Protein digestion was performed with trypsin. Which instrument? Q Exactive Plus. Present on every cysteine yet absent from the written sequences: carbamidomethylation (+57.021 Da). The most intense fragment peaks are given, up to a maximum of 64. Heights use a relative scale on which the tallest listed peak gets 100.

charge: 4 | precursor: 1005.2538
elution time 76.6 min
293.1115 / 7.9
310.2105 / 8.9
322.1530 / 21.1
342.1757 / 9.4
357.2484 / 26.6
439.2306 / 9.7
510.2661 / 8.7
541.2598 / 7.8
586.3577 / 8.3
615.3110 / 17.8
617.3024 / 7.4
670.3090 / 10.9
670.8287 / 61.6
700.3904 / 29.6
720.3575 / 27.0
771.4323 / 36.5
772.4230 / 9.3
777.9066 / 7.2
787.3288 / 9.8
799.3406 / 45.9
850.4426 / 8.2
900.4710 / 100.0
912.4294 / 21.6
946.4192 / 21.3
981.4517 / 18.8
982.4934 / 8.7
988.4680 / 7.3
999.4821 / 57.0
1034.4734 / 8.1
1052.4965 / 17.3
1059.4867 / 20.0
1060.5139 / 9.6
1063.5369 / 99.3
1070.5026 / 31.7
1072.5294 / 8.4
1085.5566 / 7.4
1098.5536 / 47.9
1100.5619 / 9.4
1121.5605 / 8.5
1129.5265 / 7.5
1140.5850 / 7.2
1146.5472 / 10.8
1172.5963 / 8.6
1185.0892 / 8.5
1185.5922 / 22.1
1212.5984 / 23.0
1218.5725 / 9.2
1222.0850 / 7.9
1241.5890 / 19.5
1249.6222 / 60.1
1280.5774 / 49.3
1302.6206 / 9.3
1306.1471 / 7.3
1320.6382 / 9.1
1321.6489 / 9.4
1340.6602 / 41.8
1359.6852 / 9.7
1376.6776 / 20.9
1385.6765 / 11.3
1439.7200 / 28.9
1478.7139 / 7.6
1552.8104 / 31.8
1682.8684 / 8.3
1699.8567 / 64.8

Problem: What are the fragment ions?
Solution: YE internal 293.11, VNQ internal 342.18, y(3) 357.25, b(10)-NH3 2+ 541.26, y(6) 586.36, b(12) 2+ 670.83, y(7) 700.39, b(13) 2+ 720.36, y(8) 771.43, b(7) 787.33, b(15) 2+ 850.44, y(9) 900.47, b(9) 999.48, y(10) 1063.54, b(10) 1098.55, b(21) 2+ 1185.09, b(21) 2+ iso1 1185.59, b(11) 1212.60, y(11) 1249.62, b(23) 2+ 1306.15, y(12) 1320.64, y(12) iso1 1321.65, b(12) 1340.66, b(25)-NH3 2+ 1376.68, b(13) 1439.72, b(14) 1552.81, b(15)-NH3 1682.87, b(15) 1699.86

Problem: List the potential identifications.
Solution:
1. YGIDSHNIVVNQVLFPEKDAEELSAWYEANGATLPK | 99%

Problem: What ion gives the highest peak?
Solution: At m/z 900.4710 the ion is y(9), which denotes the last 9 residues (EANGATLPK), charge 1+.

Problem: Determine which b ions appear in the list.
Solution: b7, b9, b10, b11, b12, b13, b14, b15, b21 and b23.

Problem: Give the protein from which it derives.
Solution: ArsA/GET3 Anion-transporting ATPase-like domain-containing protein (PTTT1_LOCUS19821, A0A8J9X475), residues 200 to 235.

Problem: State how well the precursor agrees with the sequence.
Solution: That is an error of +1.6 ppm, since the calculated m/z is 1005.2522.